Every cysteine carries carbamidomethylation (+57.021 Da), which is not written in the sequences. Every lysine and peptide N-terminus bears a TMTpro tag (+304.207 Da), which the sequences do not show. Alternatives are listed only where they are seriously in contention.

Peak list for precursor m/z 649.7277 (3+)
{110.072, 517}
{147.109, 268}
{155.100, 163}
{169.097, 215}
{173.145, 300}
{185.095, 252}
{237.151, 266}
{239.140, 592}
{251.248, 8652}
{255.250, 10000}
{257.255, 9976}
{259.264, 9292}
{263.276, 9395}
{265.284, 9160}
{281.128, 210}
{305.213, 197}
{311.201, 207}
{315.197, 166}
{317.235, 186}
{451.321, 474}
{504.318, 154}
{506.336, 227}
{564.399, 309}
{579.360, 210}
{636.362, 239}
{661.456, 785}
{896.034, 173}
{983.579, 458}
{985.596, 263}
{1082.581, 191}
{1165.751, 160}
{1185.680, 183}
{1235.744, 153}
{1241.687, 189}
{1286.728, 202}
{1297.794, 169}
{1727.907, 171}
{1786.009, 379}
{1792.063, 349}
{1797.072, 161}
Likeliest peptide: KMDTTTPLK
Chance of being right: 90%
Formula: C68[13C]21H154N14[15N]6O24S; Precursor mass error: -4.1 ppm; Cleavages seen: 5 of 8; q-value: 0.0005; Stretches of unproven order: K1-D3
Assigned peaks:
305.213  tag ion
451.321  y1
564.399  y2
661.456  y3
983.579  b3
1185.680  b5
1286.728  b6

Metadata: Species of origin: Cricetulus griseus. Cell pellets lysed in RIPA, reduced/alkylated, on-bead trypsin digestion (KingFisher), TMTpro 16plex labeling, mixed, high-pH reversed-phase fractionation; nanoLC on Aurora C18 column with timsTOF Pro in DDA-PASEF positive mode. Conditions of this sample: run type: fraction series; strain: CHO-K1 GS; material: cells; extract: tryptic peptides, high pH reversed-phase fraction; fraction: fraction 4. Cleavage enzyme: trypsin. The instrument was timsTOF Pro.